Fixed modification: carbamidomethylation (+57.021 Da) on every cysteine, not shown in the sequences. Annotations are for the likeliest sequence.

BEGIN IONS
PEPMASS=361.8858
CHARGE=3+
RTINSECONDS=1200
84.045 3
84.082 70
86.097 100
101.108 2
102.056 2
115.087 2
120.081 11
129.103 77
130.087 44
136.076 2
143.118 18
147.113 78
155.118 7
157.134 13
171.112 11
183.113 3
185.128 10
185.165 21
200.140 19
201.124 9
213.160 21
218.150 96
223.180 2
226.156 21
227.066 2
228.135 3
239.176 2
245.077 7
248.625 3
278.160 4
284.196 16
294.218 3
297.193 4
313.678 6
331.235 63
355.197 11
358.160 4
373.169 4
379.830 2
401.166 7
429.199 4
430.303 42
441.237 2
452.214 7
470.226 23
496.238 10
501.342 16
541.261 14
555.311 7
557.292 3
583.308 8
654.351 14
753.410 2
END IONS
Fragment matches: -
Likeliest peptide: none found

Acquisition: Digested with trypsin. Acquired with HCD fragmentation.